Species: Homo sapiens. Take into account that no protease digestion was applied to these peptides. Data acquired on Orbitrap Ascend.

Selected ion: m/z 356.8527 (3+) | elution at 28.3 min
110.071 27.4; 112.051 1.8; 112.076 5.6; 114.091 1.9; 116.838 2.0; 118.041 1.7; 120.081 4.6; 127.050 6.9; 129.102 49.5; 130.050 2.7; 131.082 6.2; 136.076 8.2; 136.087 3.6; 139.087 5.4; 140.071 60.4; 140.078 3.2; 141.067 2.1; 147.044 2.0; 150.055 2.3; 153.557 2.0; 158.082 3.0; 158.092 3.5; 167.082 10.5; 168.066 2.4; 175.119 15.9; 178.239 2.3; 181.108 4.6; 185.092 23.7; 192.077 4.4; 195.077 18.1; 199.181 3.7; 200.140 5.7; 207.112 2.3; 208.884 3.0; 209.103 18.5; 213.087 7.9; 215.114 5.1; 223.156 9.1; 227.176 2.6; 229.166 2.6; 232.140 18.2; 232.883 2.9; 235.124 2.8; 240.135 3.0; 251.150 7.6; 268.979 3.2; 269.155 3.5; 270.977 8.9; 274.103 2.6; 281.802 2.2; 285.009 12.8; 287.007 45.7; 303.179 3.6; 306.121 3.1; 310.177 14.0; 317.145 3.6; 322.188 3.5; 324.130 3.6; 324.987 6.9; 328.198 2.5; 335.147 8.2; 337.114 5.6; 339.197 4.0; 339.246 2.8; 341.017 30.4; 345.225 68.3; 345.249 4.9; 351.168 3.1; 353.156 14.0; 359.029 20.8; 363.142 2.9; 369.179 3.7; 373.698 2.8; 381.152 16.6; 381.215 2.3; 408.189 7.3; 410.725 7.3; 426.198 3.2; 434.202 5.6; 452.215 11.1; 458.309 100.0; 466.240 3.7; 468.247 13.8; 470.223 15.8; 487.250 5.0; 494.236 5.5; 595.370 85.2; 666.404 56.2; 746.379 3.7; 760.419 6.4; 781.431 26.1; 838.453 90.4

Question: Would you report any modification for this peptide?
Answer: No, nothing to report.

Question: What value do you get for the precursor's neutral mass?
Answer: The calculation (m/z − 1.00728) × 3 returns 1067.536 Da.

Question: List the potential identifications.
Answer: ETGDAHIIGR (confident, 99%)

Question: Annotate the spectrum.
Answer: 110.071 is immonium H | 158.092 is y1-NH3 | 175.119 is y1 | 181.108 is internal-AH-CO | 199.181 is internal-II-CO | 209.103 is internal-AH | 213.087 is b2-H2O | 215.114 is y2-NH3 | 223.156 is internal-HI-CO | 227.176 is internal-II | 232.140 is y2 | 251.150 is internal-HI | 274.103 is internal-TGD | 306.121 is b6²⁺ | 322.188 is internal-AHI | 324.130 is internal-DAH | 328.198 is y3-NH3 | 345.225 is y3 | 381.152 is internal-GDAH | 410.725 is y8-H2O²⁺ | 458.309 is y4 | 595.370 is y5 | 666.404 is y6 | 781.431 is y7 | 838.453 is y8

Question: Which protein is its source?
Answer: Repressor of RNA polymerase III transcription MAF1 homolog (MAF1, Q9H063), residues 19 to 28.

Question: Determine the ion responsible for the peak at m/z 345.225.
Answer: That's y3 at m/z 345.225, in other words the last 3 residues (IGR), charge 1+.

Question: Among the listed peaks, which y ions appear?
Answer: y1, y2, y3, y4, y5, y6, y7 and y8.

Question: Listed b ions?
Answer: b6.